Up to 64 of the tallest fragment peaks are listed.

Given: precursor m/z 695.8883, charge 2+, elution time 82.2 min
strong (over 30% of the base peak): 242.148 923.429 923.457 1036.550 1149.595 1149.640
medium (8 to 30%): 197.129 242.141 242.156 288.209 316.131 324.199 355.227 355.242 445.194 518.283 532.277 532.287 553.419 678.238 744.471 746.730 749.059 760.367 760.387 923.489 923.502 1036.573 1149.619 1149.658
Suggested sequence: IQLLYLDDEIR (0.99)
Modified residues: none
Molecular formula: C63H103N15O20
Calculated mass: 1389.7504 Da
Error: +8.4 ppm
Neutral mass: 1389.762 Da
Fragment matches:
| m/z | ion |
|---|---|
| 288.209 | y2 |
| 532.277 | y4 |
| 760.387 | y6 |
| 923.457 | y7 |
| 1036.550 | y8 |
| 1149.619 | y9 |
| 242.148 | b2 |
| 355.242 | b3 |
| 744.471 | b6 |

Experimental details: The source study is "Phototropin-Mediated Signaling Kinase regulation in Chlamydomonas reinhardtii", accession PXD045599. Taxon: Chlamydomonas reinhardtii. Enzyme: trypsin. The instrument used was TripleTOF 5600.